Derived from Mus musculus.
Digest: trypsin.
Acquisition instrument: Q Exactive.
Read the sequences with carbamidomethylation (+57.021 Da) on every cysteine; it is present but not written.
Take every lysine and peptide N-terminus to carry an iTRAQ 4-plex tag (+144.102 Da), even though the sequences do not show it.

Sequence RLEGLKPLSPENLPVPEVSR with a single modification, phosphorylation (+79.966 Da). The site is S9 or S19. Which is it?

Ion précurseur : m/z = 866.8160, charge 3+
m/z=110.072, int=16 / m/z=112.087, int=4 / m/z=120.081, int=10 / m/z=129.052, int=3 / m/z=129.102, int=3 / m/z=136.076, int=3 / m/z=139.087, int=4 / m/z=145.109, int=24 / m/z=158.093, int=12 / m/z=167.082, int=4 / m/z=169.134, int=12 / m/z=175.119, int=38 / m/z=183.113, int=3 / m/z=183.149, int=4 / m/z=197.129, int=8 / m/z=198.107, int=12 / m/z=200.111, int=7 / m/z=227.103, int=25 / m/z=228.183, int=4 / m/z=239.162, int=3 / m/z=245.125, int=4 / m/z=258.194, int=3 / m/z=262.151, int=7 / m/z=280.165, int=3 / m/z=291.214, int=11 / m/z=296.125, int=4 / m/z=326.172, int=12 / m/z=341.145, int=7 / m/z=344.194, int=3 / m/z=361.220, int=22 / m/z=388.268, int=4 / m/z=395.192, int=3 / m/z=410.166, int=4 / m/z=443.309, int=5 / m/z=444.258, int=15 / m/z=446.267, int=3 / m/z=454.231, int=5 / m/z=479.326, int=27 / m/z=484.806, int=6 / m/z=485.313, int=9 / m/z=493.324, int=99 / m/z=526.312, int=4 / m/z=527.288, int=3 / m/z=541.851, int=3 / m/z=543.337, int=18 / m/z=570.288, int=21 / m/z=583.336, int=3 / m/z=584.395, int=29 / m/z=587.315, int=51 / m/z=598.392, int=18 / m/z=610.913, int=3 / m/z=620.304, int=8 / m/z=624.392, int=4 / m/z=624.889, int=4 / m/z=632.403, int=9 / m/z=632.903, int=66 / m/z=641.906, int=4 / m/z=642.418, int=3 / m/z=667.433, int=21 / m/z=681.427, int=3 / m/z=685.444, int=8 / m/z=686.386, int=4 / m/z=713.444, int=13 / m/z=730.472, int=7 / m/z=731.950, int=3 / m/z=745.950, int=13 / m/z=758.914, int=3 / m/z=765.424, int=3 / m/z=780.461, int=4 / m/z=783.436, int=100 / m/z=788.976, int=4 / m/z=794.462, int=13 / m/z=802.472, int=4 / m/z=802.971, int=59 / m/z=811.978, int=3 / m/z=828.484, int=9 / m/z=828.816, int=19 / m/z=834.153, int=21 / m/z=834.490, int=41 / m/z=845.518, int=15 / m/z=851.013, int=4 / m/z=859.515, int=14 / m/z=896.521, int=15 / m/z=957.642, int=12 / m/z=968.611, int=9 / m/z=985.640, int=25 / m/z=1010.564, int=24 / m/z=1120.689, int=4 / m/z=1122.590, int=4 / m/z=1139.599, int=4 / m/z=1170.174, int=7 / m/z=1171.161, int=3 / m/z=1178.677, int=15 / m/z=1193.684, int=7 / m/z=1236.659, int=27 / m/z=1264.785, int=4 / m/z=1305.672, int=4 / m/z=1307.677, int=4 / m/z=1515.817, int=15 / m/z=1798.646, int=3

The modification is located at S9, i.e. RLEGLKPLS(+79.97)PENLPVPEVSR. The fragment evidence, y5 at 587.315, y7 at 783.436 and y11 at 1236.659, agrees with S9 but not with S19.

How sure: 0.99
Assignments: 783.436: y7, 493.324: b6++, 632.903: b9-H3PO4++, 802.971: b12-H3PO4++, 587.315: y5, 834.490: prec-H3PO4+++ isotope, 175.119: y1, 1236.659: y11, 985.640: b6, 227.103: internal PE, 1010.564: y9, 145.109: intact tag, 361.220: y3, 834.153: prec-H3PO4+++, 570.288: y5-NH3, 598.392: b8++, 543.337: b3, 896.521: y8, 1515.817: y14-H3PO4, 859.515: b13-H3PO4++, 745.950: b11-H3PO4++, 713.444: b5, 326.172: internal VPE, 169.134: internal PV-CO, 158.093: y1-NH3, 957.642: a6, 968.611: b6-NH3, 685.444: a5, 197.129: internal PV, 262.151: y2, 341.145: internal PEN, 484.806: b6-NH3++, 443.309: internal GLK, 454.231: internal PENL, 245.125: y2-NH3, 686.386: y6, 1139.599: y10, 112.087: imm. R-NH3, 1305.672: y12-H3PO4, 526.312: b3-NH3, 541.851: b7++, 681.427: b10-H3PO4++, 344.194: y3-NH3, 583.336: b4-NH3, 765.424: y7-H2O